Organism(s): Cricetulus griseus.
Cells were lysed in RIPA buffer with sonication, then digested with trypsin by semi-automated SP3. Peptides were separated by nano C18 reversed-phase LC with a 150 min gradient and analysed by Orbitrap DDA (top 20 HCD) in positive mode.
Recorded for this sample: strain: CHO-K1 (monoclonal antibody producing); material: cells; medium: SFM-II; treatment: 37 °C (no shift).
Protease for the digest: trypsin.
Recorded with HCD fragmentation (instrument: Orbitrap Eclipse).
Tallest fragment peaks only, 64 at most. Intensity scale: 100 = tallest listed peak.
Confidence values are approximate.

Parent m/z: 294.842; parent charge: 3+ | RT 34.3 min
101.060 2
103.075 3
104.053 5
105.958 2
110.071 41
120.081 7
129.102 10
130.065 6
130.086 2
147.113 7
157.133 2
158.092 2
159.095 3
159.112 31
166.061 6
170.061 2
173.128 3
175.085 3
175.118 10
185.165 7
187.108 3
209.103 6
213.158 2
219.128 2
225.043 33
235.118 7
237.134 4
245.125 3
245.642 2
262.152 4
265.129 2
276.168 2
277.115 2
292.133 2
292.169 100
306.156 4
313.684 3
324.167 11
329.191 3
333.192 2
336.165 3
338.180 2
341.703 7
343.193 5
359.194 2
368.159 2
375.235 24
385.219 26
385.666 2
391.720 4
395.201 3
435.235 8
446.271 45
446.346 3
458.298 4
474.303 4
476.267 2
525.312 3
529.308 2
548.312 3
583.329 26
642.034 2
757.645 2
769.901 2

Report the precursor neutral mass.
881.504 Da, i.e. (m/z − 1.00728) × 3.

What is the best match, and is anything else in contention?
LSVHALSR (confidence 99%)

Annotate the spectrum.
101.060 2 n/a
103.075 3 n/a
104.053 5 n/a
105.958 2 n/a
110.071 41 immonium H
120.081 7 n/a
129.102 10 n/a
130.065 6 n/a
130.086 2 n/a
147.113 7 n/a
157.133 2 n/a
158.092 2 y1-NH3
159.095 3 n/a
159.112 31 internal SV-CO
166.061 6 n/a
170.061 2 n/a
173.128 3 a2
175.085 3 n/a
175.118 10 y1
185.165 7 n/a
187.108 3 internal SV
209.103 6 internal HA
213.158 2 n/a
219.128 2 b4++
225.043 33 n/a
235.118 7 n/a
237.134 4 internal VH
245.125 3 y2-NH3
245.642 2 b5-H2O++
262.152 4 y2
265.129 2 n/a
276.168 2 n/a
277.115 2 n/a
292.133 2 n/a
292.169 100 y5++
306.156 4 internal SVH-H2O
313.684 3 n/a
324.167 11 internal SVH
329.191 3 n/a
333.192 2 y6-NH3++
336.165 3 n/a
338.180 2 n/a
341.703 7 y6++
343.193 5 n/a
359.194 2 n/a
368.159 2 n/a
375.235 24 y3
385.219 26 y7++
385.666 2 n/a
391.720 4 n/a
395.201 3 internal SVHA
435.235 8 n/a
446.271 45 y4
446.346 3 n/a
458.298 4 n/a
474.303 4 n/a
476.267 2 n/a
525.312 3 n/a
529.308 2 n/a
548.312 3 n/a
583.329 26 y5
642.034 2 n/a
757.645 2 n/a
769.901 2 n/a

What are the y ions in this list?
y1, y2, y3, y4, y5, y6 and y7.

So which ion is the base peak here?
The ion at m/z 292.169 is y5++, corresponding to the last 5 residues (HALSR), charge 2+.